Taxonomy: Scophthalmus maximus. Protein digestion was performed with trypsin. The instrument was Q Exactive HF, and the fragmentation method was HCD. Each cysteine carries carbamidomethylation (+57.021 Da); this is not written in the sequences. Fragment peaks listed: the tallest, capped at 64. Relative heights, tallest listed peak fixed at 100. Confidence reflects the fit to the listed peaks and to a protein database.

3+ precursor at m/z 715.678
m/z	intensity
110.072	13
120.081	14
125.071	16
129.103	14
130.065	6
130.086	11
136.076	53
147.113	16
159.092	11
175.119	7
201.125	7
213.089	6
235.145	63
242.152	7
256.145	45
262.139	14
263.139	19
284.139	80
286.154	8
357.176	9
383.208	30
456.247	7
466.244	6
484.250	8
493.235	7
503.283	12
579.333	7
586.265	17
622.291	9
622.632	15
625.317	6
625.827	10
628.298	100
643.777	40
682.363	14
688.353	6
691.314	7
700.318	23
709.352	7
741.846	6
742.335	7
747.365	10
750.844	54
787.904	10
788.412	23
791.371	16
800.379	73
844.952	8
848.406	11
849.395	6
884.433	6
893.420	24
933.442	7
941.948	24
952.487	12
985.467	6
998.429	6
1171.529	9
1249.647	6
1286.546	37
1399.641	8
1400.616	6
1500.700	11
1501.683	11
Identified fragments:
m/z 147.113: y1 +K
m/z 262.139: y2 +D
m/z 503.283: y4 +LQ
m/z 747.365: y6 +ED
m/z 848.406: y7 +T
m/z 985.467: y8 +H
m/z 493.235: y8^2
m/z 1171.529: y10 +GE
m/z 586.265: y10^2
m/z 1286.546: y11 +N[+0.9840]
m/z 643.777: y11^2
m/z 1399.641: y12 +I
m/z 700.318: y12^2
m/z 1500.700: y13 +T
m/z 750.844: y13^2
m/z 800.379: y14^2 +V
m/z 893.420: y15^2 +W
m/z 941.948: y16^2 +P
m/z 628.298: y16^3
m/z 263.139: b2 +YV
m/z 129.103: y1-18
m/z 130.086: y1-17
m/z 741.846: y13-18^2
m/z 742.335: y13-17^2
m/z 791.371: y14-18^2
m/z 691.314: b12-17^2
m/z 933.442: b16-18^2
m/z 235.145: a2
m/z 201.125: internal VT
m/z 242.152: internal LQ
m/z 256.145: internal PW-28
m/z 284.139: internal PW
m/z 286.154: internal WV
m/z 357.176: internal DLQ
m/z 383.208: internal VPW
m/z 110.072: immonium H
m/z 136.076: immonium Y
m/z 159.092: immonium W
Best match: YVPWVTIN[+0.9840]GEHTEDLQDK - 0.99
Modifications: deamidation on N8; Elemental formula: C96H141N23O33; Calculated mass: 2144.0062 Da; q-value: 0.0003; Measured neutral mass: 2144.012 Da; Order not shown by the fragments: Y1-V2, G9-E10, E13-D14, L15-Q16